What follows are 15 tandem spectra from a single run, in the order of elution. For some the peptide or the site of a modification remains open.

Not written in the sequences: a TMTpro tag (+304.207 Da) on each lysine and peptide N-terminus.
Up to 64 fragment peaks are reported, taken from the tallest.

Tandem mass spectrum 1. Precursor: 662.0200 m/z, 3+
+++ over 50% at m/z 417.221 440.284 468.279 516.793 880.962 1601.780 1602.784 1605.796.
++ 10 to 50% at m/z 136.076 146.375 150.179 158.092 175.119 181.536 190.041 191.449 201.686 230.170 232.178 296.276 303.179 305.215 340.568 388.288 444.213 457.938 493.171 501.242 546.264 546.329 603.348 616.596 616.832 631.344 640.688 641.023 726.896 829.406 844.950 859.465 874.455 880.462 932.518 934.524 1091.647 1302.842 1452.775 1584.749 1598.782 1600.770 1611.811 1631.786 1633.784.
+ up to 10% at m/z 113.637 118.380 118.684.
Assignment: YYM(ox)DLKENQR
Estimated confidence: very strong
Competing matches: n/a
Monoisotopic mass: 1983.0381 Da
Explained intensity: 35%
Source protein: Transcriptional activator protein Pur-alpha (Pura, P42669)
Taxon: Mus musculus
Neutral mass: 1983.038 Da
Order not shown by the fragments: M3-D4, L5-K6
Peak labels:
136.076,imm(Y)
158.092,y1-NH3
175.119,y1
303.179,y2
305.215,tag ion
417.221,y3
440.284,a1
468.279,b1
546.264,y4
546.329,y6++
603.348,a2
631.344,b2
640.688,parent-CH4SO+++
829.406,b4-CH4SO
1091.647,y6
1452.775,y9-CH4SO

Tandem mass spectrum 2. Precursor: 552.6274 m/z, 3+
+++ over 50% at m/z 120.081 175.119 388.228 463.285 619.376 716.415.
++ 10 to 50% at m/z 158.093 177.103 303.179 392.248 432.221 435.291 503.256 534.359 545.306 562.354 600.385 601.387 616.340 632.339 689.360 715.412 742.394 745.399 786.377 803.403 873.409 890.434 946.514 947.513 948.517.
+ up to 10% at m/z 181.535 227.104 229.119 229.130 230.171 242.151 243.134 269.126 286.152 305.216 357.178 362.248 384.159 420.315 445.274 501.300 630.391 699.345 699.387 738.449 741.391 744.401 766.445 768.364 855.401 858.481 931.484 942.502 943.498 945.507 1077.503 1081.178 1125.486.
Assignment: SAVGFSNGSLEQR
Estimated confidence: very strong
Competing matches: n/a
Monoisotopic mass: 1654.8599 Da
Explained intensity: 55%
Source protein: G-protein coupled receptor family C group 5 member B (Gprc5b, Q923Z0)
Taxon: Mus musculus
Neutral mass: 1654.860 Da
Order not shown by the fragments: none
Peak labels:
120.081,imm(F)
158.093,y1-NH3
175.119,y1
243.134,int LE
286.152,y2-NH3
303.179,y2
305.216,tag ion
392.248,b1
432.221,y3
435.291,a2
445.274,b2-H2O
463.285,b2
534.359,a3
545.306,y4
562.354,b3
619.376,b4
632.339,y5
689.360,y6
738.449,a5
766.445,b5
786.377,y7-NH3
803.403,y7
873.409,y8-NH3
890.434,y8
1077.503,y10-NH3

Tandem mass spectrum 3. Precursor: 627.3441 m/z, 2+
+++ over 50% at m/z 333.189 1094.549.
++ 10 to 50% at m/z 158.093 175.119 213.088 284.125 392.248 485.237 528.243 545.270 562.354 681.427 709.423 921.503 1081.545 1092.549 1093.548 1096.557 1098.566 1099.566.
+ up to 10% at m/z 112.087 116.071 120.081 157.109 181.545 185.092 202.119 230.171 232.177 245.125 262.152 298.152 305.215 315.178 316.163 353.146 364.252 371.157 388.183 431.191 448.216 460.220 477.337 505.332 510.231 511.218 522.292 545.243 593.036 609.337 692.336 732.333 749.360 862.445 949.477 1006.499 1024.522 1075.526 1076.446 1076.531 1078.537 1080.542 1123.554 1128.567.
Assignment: SLGFPDASR
Estimated confidence: very strong
Competing matches: n/a
Monoisotopic mass: 1252.6736 Da
Explained intensity: 55%
Source protein: Hyaluronan and proteoglycan link protein 4 (Hapln4, Q80WM4)
Taxon: Mus musculus
Neutral mass: 1252.674 Da
Order not shown by the fragments: none
Peak labels:
112.087,imm(R-NH3)
120.081,imm(F)
157.109,y1-H2O
158.093,y1-NH3
175.119,y1
185.092,int PD-CO
213.088,int PD
245.125,y2-NH3
262.152,y2
284.125,int PDA
305.215,tag ion
315.178,y3-H2O
316.163,y3-NH3
333.189,y3
364.252,a1
371.157,int PDAS
392.248,b1
431.191,y4-NH3
448.216,y4
477.337,a2
505.332,b2
528.243,y5-NH3
545.270,y5
562.354,b3
681.427,a4
692.336,y6
709.423,b4
732.333,y7-NH3
749.360,y7
862.445,y8
921.503,b6

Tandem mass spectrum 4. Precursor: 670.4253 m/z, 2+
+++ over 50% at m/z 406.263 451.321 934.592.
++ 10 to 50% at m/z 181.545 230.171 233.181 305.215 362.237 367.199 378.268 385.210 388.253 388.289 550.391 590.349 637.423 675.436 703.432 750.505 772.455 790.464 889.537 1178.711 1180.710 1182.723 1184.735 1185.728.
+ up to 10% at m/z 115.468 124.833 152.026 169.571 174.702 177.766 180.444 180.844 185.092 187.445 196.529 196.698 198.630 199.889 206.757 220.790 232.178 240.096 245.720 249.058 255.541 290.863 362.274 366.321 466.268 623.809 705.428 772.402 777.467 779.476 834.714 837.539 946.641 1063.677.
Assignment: TPSLSVK
Estimated confidence: very strong
Competing matches: n/a
Monoisotopic mass: 1338.8368 Da
Explained intensity: 58%
Neutral mass: 1338.836 Da
Order not shown by the fragments: none
Peak labels:
185.092,int PS
305.215,tag ion
378.268,a1
385.210,int PSLS
406.263,b1
451.321,y1
550.391,y2
590.349,b3
637.423,y3
675.436,a4
703.432,b4
750.505,y4
772.455,b5-H2O
790.464,b5
837.539,y5
889.537,b6
934.592,y6

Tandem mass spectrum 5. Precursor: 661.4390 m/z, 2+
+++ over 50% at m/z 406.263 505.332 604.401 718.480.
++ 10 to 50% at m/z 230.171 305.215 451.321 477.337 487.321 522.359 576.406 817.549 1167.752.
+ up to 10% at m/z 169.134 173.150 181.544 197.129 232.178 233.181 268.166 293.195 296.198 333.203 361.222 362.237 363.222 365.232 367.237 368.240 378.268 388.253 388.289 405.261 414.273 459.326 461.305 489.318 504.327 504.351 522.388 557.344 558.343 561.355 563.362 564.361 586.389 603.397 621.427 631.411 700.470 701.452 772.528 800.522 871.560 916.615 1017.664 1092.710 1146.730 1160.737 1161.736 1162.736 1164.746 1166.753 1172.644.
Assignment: TVVPVAK
Estimated confidence: very strong
Competing matches: n/a
Monoisotopic mass: 1320.8626 Da
Explained intensity: 76%
Source protein: Ketimine reductase mu-crystallin (Crym, O54983)
Taxon: Mus musculus
Neutral mass: 1320.863 Da
Order not shown by the fragments: none
Peak labels:
169.134,int VP-CO
197.129,int VP
268.166,int PVA
296.198,int VVP
305.215,tag ion
367.237,int VPVA
378.268,a1
406.263,b1
451.321,y1
477.337,a2
487.321,b2-H2O
504.351,y2-H2O
505.332,b2
522.359,y2
576.406,a3
586.389,b3-H2O
604.401,b3
621.427,y3
700.470,y4-H2O
701.452,b4
718.480,y4
772.528,a5
800.522,b5
817.549,y5
871.560,b6
916.615,y6

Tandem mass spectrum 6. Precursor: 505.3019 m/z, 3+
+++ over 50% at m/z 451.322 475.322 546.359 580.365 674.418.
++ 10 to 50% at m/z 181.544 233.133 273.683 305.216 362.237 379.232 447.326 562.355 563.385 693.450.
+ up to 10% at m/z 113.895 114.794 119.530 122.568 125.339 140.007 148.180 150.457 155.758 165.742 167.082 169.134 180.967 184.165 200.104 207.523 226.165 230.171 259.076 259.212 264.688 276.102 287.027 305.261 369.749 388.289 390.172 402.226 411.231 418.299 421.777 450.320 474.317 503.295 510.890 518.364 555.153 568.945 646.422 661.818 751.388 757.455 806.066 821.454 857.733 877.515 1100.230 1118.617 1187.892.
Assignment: GIAQM(ox)LEK
Estimated confidence: very strong
Competing matches: n/a
Monoisotopic mass: 1512.8831 Da
Explained intensity: 64%
Neutral mass: 1512.884 Da
Order not shown by the fragments: none
Peak labels:
200.104,int AQ
226.165,y1++
276.102,int QM(ox)
305.216,tag ion
362.237,b1
390.172,int M(ox)LE
447.326,a2
451.322,y1
475.322,b2
518.364,a3
546.359,b3
562.355,y2-H2O
580.365,y2
646.422,a4
674.418,b4
693.450,y3
757.455,parent++
821.454,b5

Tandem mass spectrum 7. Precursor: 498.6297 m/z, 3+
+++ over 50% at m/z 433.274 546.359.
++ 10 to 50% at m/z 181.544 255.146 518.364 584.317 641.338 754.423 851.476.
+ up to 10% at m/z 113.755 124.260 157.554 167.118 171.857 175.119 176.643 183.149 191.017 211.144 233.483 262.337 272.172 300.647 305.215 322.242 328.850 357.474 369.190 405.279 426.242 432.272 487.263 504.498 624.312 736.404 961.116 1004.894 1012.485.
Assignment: QLPPLGPTNPR
Estimated confidence: very strong
Competing matches: n/a
Monoisotopic mass: 1492.8687 Da
Explained intensity: 81%
Source protein: Ras/Rap GTPase-activating protein SynGAP (Syngap1, F6SEU4)
Taxon: Mus musculus
Neutral mass: 1492.867 Da
Order not shown by the fragments: T8-N9
Peak labels:
175.119,y1
183.149,int LP-CO
211.144,int LP
255.146,y2-NH3
272.172,y2
305.215,tag ion
369.190,y3-NH3
405.279,a1
426.242,y8++
433.274,b1
487.263,y4
518.364,a2
546.359,b2
584.317,y5
624.312,y6-NH3
641.338,y6
754.423,y7
851.476,y8

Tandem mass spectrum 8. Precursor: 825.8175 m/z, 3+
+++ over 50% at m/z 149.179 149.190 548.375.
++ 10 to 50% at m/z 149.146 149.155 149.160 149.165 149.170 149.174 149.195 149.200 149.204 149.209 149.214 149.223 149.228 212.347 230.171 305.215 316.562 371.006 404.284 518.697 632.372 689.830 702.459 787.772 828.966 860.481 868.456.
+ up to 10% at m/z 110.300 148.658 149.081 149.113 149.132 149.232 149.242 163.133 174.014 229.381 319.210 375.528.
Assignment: VGGNLDSKGYGVATPK
Estimated confidence: strong
Competing matches: n/a
Monoisotopic mass: 2474.4315 Da
Explained intensity: 25%
Neutral mass: 2474.431 Da
Order not shown by the fragments: G2-N4, L5-D6, S7-G11, V12-T14, P15-K16
Peak labels:
305.215,tag ion
404.284,b1
548.375,y2
632.372,b4
828.966,b11++
860.481,b6

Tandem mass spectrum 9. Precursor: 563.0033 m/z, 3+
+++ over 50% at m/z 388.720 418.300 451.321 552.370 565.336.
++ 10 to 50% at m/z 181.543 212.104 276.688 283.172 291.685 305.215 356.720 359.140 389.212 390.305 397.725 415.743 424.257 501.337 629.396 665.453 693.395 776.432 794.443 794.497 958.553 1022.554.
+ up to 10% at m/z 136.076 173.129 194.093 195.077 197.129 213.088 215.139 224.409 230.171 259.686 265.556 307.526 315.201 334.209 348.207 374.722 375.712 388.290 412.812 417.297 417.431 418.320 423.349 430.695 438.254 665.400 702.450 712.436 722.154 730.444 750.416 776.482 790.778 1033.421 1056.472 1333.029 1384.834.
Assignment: IM(ox)QTVEITK
Estimated confidence: very strong
Competing matches: n/a
Monoisotopic mass: 1685.9883 Da
Explained intensity: 57%
Source protein: Septin-4 (Septin4, P28661)
Taxon: Mus musculus
Neutral mass: 1685.988 Da
Order not shown by the fragments: none
Peak labels:
197.129,int IT-H2O
215.139,int IT
276.688,y2++
305.215,tag ion
390.305,a1
418.300,b1
451.321,y1
501.337,b2-CH4SO
552.370,y2
565.336,b2
629.396,b3-CH4SO
665.400,a3
665.453,y3
693.395,b3
730.444,b4-CH4SO
776.432,b4-H2O
776.482,y4-H2O
794.443,b4
794.497,y4
958.553,b6-CH4SO
1022.554,b6

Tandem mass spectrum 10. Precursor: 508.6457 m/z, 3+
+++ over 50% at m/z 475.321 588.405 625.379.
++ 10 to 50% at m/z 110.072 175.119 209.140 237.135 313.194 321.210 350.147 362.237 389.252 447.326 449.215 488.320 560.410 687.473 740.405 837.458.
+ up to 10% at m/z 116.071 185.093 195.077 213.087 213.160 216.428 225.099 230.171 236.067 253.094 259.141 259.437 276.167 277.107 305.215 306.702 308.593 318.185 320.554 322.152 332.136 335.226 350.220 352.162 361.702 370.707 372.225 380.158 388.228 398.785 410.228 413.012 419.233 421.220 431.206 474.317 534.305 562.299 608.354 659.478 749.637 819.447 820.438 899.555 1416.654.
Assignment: GLLVPDHVITR
Estimated confidence: very strong
Competing matches: n/a
Monoisotopic mass: 1522.9156 Da
Explained intensity: 88%
Source protein: Adenylate kinase 4, mitochondrial (Ak4, Q9WUR9)
Taxon: Mus musculus
Neutral mass: 1522.915 Da
Order not shown by the fragments: none
Peak labels:
110.072,imm(H)
175.119,y1
185.093,int PD-CO
209.140,int HV-CO
213.087,int PD
213.160,int LV
225.099,int DH-CO
237.135,int HV
253.094,int DH
259.141,y2-NH3
276.167,y2
305.215,tag ion
313.194,y5++
350.147,int PDH
350.220,int HVI
352.162,int DHV
361.702,y6-H2O++
362.237,b1
370.707,y6++
372.225,y3-NH3
389.252,y3
410.228,y7-H2O++
419.233,y7++
447.326,a2
449.215,int VPDH
475.321,b2
488.320,y4
560.410,a3
562.299,int PDHVI
588.405,b3
608.354,y5-NH3
625.379,y5
659.478,a4
687.473,b4
740.405,y6
819.447,y7-H2O
820.438,y7-NH3
837.458,y7
899.555,b6

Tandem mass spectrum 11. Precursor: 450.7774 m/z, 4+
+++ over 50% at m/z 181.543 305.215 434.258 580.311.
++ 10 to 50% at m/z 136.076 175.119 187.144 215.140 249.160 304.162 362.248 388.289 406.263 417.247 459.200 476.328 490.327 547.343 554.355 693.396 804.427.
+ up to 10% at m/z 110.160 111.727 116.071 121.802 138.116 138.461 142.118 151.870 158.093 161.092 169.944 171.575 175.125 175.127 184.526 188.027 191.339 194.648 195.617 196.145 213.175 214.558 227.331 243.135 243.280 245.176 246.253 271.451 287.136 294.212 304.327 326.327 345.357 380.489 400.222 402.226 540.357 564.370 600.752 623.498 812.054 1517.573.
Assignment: ELKQLYLER
Estimated confidence: very strong
Competing matches: n/a
Monoisotopic mass: 1799.0802 Da
Explained intensity: 54%
Source protein: Actin-related protein 2 (Actr2, P61161)
Taxon: Mus musculus
Neutral mass: 1799.080 Da
Order not shown by the fragments: none
Peak labels:
136.076,imm(Y)
158.093,y1-NH3
175.119,y1
215.140,int LE-CO
243.135,int LE
287.136,y2-NH3
304.162,y2
305.215,tag ion
400.222,y3-NH3
402.226,y6-H2O++
406.263,a1
417.247,y3
434.258,b1
490.327,b3++
547.343,b2
554.355,b4++
580.311,y4
693.396,y5
804.427,y6-NH3

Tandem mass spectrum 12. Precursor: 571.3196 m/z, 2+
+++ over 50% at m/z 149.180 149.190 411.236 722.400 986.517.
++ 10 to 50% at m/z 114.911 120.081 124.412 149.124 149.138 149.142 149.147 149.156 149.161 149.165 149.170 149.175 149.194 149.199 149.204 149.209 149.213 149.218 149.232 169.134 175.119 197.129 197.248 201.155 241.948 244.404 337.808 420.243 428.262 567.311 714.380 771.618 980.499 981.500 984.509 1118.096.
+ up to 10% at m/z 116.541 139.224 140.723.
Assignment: DFFPVGR
Estimated confidence: moderate
Competing matches: n/a
Neutral mass: 1140.625 Da
Peak labels:
120.081,imm(F)
175.119,y1
411.236,y4-NH3
420.243,b1
428.262,y4
567.311,b2
714.380,b3
722.400,y6

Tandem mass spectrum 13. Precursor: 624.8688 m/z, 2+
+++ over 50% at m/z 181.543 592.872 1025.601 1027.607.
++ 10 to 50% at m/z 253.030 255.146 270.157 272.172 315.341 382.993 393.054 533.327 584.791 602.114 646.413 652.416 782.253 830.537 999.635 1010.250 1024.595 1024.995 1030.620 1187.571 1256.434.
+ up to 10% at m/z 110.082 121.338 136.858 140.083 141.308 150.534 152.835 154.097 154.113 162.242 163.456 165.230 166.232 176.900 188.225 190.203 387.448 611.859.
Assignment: LDILAM(ox)PR
Estimated confidence: strong
Competing matches: n/a
Monoisotopic mass: 1247.7232 Da
Explained intensity: 26%
Source protein: Centrosomal protein of 170 kDa protein B (Cep170b, Q80U49)
Taxon: Mus musculus
Neutral mass: 1247.723 Da
Order not shown by the fragments: L1-D2, L4-A5, P7-R8
Peak labels:
255.146,y2-NH3
272.172,y2
533.327,b2
592.872,parent-CH4SO++
646.413,b3
652.416,y6-CH4SO
830.537,b5

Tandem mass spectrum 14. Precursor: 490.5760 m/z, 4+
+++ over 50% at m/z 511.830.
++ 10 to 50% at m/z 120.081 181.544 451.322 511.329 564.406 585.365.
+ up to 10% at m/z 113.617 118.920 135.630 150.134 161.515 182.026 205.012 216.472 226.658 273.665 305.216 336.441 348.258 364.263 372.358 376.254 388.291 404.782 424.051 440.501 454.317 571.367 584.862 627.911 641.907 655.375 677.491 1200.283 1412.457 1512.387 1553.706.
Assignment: AKVDFILLK
Estimated confidence: very strong
Competing matches: n/a
Monoisotopic mass: 1958.2750 Da
Explained intensity: 65%
Source protein: Tenascin-R (Tnr, Q8BYI9)
Taxon: Mus musculus
Neutral mass: 1958.275 Da
Order not shown by the fragments: none
Peak labels:
120.081,imm(F)
305.216,tag ion
348.258,a1
376.254,b1
404.782,b2++
451.322,y1
454.317,b3++
511.830,b4++
564.406,y2
585.365,b5++
641.907,b6++
677.491,y3

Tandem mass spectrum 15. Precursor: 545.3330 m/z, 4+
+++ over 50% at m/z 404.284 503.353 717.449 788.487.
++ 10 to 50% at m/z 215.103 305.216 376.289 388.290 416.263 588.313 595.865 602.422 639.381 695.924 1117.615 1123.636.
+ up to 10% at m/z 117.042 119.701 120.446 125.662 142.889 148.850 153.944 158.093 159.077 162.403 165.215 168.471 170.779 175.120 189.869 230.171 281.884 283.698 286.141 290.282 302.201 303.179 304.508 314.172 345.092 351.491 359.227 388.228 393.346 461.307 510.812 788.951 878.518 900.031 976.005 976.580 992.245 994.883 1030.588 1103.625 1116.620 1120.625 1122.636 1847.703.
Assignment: VVVDALSGLKGDLAGR
Estimated confidence: very strong
Competing matches: n/a
Monoisotopic mass: 2177.3029 Da
Explained intensity: 72%
Source protein: Creatine kinase U-type, mitochondrial (Ckmt1, P30275)
Taxon: Mus musculus
Neutral mass: 2177.303 Da
Order not shown by the fragments: G8-L9, G11-D12, A14-G15
Peak labels:
158.093,y1-NH3
175.120,y1
215.103,int VD
286.141,int VDA
303.179,y3
305.216,tag ion
314.172,int VVD
376.289,a1
404.284,b1
416.263,y4
503.353,b2
510.812,y7++
588.313,y6
595.865,y9++
602.422,b3
639.381,y10++
695.924,y11++
717.449,b4
788.487,b5
788.951,y13++

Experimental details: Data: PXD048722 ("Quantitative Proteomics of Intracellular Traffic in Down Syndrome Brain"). Organism: Mus musculus. Recorded for this sample: strain: Ts65Dn x B6C3F1 offspring; material: cerebral cortex synaptic fraction; extract: Triton-insoluble synaptic fraction. Digestion: trypsin. The instrument in this experiment was Orbitrap Fusion.